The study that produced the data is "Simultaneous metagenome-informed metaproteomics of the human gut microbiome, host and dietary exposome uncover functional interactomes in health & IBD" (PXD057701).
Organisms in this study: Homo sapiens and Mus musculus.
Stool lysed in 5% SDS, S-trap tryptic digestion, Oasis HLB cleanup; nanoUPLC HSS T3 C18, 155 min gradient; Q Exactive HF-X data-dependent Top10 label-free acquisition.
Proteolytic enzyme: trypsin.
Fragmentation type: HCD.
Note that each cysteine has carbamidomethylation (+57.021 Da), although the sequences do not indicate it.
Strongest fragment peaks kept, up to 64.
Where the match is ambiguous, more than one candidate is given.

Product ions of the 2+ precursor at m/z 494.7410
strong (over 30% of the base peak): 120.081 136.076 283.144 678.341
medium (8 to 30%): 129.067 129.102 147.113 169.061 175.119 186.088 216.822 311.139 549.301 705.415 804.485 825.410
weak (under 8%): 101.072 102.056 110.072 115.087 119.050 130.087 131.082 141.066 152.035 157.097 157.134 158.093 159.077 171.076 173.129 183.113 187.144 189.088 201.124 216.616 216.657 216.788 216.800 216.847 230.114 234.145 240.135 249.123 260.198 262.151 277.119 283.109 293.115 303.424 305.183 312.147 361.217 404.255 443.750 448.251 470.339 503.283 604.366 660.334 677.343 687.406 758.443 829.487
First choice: YFETSVSR - confident, 99%
Modifications: none
Molecular formula: C44H65N11O15
Theoretical neutral mass: 987.4662 Da
Mass error: +1.3 ppm
Bond coverage: 7 of 7
Neutral mass: 987.467 Da
Fragment assignments:
y1 175.119
y2 262.151
y3 361.217
y4 448.251
y5 549.301
y6 678.341
y7 825.410
b2 311.139
y1-17 158.093
y6-18 660.334
a2 283.144
int. TS-18 171.076
int. TS 189.088
int. FE-28 249.123
int. FE 277.119
Imm-E 102.056
Imm-F 120.081
Imm-Y 136.076